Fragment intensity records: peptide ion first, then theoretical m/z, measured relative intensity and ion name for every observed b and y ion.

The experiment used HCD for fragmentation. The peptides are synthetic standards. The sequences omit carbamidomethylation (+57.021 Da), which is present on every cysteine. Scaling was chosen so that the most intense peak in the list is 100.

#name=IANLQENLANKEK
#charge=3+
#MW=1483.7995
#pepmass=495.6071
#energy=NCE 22
147.113,"0.7" y1
185.128,"15.8" b2
276.155,"0.5" y2
295.169,"0.2" y5++
299.171,"3.8" b3
351.711,"0.4" y6++
404.250,"0.2" y3
408.732,"1.2" y7++
412.255,"1.4" b4
473.254,"2.1" y8++
518.293,"1.4" y4
537.283,"7.2" y9++
540.314,"0.7" b5
589.330,"3.5" y5
593.825,"11.2" y10++
650.846,"100.0" y11++
669.357,"0.9" b6
669.854,"0.6" b12++
686.365,"85.9" y12++
702.414,"0.9" y6
783.400,"1.5" b7
816.457,"1.1" y7
945.500,"1.2" y8
1073.559,"0.6" y9
$$$$

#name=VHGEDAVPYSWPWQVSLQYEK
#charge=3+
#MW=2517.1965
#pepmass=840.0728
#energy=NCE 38
147.113,"35.4" y1
212.103,"10.6" b4++
276.155,"14.4" y2
284.142,"49.4" y4++
403.196,"8.5" b8++
439.219,"24.4" y3
567.277,"21.5" y4
609.263,"17.2" b6
680.361,"30.9" y5
708.331,"100.0" b7
767.393,"34.9" y6
866.462,"28.1" y7
968.447,"21.1" b9
994.520,"19.4" y8
1055.479,"15.9" b10
1180.600,"10.0" y9
1277.652,"19.6" y10
$$$$

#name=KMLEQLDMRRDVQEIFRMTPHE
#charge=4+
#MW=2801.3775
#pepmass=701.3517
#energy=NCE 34
148.060,"57.2" y1
260.143,"8.7" b2
285.119,"19.6" y2
373.227,"5.3" b3
382.172,"23.0" y3
472.908,"4.2" b11+++
515.761,"7.3" y8++
553.275,"2.3" y13+++
580.282,"2.5" y9++
591.631,"4.1" b14+++
629.326,"5.8" b15+++
630.328,"3.4" b5
644.311,"6.4" y10++
648.989,"100.0" y15+++
687.332,"8.2" y16+++
693.845,"7.4" y11++
708.858,"7.1" b11++
725.026,"6.6" y17+++
730.382,"6.1" b17+++
751.359,"3.1" y12++
758.392,"3.4" b12++
767.712,"20.3" y18+++
807.745,"16.6" b19+++
810.727,"25.9" y19+++
822.421,"5.2" b13++
829.409,"6.6" y13++
840.096,"4.6" b20+++
848.421,"80.6" y20+++
858.439,"24.2" b7
885.782,"13.9" b21+++
886.943,"3.5" b14++
892.101,"86.0" y21+++
$$$$

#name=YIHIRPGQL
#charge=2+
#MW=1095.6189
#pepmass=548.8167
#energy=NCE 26
132.102,"1.5" y1
277.155,"5.9" b2
410.743,"100.0" y7++
414.214,"17.9" b3
467.285,"9.6" y8++
483.269,"8.2" b8++
527.298,"3.6" b4
570.336,"13.6" y5
683.420,"33.2" y6
820.479,"37.0" y7
837.473,"0.7" b7
933.563,"0.9" y8
965.532,"1.3" b8
$$$$

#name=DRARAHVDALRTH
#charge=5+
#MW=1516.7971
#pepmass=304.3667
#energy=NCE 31
156.077,"100.0" y1
236.461,"14.6" b6+++
250.140,"71.1" b4++
257.124,"24.4" y2
263.658,"29.2" y4++
285.659,"11.2" b5++
299.177,"59.9" y5++
307.827,"12.2" b8+++
354.188,"92.0" b6++
356.690,"60.7" y6++
403.723,"8.4" b7++
413.226,"37.0" y3
461.236,"16.1" b8++
510.273,"6.5" y9++
526.310,"67.3" y4
553.297,"22.5" b10++
570.311,"23.5" b5
597.347,"26.6" y5
712.374,"34.2" y6
$$$$

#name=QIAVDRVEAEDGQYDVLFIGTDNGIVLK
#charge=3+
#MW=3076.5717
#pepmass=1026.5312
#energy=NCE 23
147.113,"11.8" y1
242.150,"7.0" b2
260.197,"11.6" y2
359.265,"12.6" y3
642.315,"7.6" b12++
643.414,"7.8" y6
706.344,"10.0" b13++
758.441,"6.3" y7
787.876,"12.7" b14++
845.389,"58.2" b15++
859.488,"13.7" y8
894.924,"58.5" b16++
911.495,"13.0" b8
916.510,"100.0" y9
951.466,"30.9" b17++
1025.000,"16.0" b18++
1029.594,"48.0" y10
1081.542,"9.9" b19++
1110.053,"8.8" b20++
1111.574,"8.1" b10
1160.576,"9.7" b21++
1176.662,"50.2" y11
1198.105,"7.0" y22++
1289.746,"31.9" y12
1418.722,"8.8" y26++
1901.924,"7.8" b17
$$$$